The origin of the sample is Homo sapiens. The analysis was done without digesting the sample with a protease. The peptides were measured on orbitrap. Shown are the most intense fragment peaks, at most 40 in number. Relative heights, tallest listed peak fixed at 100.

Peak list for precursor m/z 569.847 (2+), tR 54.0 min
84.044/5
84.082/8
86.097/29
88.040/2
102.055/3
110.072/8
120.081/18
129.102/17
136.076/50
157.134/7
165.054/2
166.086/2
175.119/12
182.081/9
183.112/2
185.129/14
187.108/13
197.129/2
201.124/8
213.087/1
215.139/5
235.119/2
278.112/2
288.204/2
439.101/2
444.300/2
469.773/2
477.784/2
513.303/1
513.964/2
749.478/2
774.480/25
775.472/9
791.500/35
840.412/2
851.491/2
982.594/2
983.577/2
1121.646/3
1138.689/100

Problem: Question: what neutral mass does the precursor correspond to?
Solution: Evaluating 2 × (m/z − 1.00728) gives 1137.679 Da.

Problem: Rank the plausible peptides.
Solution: {"IAYPHLRIR": "confident, 99%"}

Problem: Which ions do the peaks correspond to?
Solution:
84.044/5 unassigned
84.082/8 unassigned
86.097/29 imm. L/I
88.040/2 unassigned
102.055/3 unassigned
110.072/8 imm. H
120.081/18 unassigned
129.102/17 unassigned
136.076/50 imm. Y
157.134/7 a2
165.054/2 unassigned
166.086/2 unassigned
175.119/12 y1
182.081/9 unassigned
183.112/2 unassigned
185.129/14 b2
187.108/13 unassigned
197.129/2 unassigned
201.124/8 unassigned
213.087/1 unassigned
215.139/5 unassigned
235.119/2 int PH
278.112/2 unassigned
288.204/2 y2
439.101/2 unassigned
444.300/2 y3
469.773/2 unassigned
477.784/2 y7^2
513.303/1 y8^2
513.964/2 unassigned
749.478/2 unassigned
774.480/25 y6-NH3
775.472/9 unassigned
791.500/35 y6
840.412/2 unassigned
851.491/2 b7
982.594/2 unassigned
983.577/2 unassigned
1121.646/3 unassigned
1138.689/100 precursor

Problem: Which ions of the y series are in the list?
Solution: y1, y2, y3, y6, y7 and y8.

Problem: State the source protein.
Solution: Cytochrome c oxidase subunit 6A1, mitochondrial (COX6A1, P12074), residues 72 to 80.

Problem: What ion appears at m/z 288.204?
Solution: m/z 288.204 = y2; the last 2 residues (IR), charge 1+.

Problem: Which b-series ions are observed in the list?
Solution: b2 and b7.